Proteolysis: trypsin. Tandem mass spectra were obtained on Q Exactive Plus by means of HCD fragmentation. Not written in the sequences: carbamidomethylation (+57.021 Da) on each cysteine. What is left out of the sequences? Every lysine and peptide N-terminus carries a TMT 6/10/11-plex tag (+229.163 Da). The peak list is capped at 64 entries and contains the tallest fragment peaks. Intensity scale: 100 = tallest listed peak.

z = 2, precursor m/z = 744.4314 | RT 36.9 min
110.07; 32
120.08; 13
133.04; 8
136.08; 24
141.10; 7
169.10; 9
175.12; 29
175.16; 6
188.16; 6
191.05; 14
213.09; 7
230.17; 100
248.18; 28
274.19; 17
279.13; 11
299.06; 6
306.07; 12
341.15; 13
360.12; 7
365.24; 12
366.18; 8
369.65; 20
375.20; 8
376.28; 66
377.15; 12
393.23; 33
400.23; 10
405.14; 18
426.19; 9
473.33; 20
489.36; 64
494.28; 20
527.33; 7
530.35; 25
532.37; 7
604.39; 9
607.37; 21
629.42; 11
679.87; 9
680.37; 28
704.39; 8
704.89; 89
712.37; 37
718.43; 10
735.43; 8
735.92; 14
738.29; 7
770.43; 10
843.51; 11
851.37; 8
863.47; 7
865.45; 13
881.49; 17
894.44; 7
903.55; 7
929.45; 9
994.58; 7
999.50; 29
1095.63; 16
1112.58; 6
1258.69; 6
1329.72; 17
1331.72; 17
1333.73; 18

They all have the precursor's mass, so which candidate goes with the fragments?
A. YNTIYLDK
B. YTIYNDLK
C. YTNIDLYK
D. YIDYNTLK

B fits best. b and y ions matched to peaks: 5 for A, 13 for B, 6 for C and 6 for D.

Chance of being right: 0.99
Ion assignments:
mz,ion
136.08,Imm-Y
230.17,tag ion
365.24,a1
376.28,y1
393.23,b1
489.36,y2
494.28,b2
604.39,y3
607.37,b3
718.43,y4
735.43,precursor-H2O++
735.92,precursor-NH3++
770.43,b4
881.49,y5
994.58,y6
999.50,b6
1095.63,y7
1112.58,b7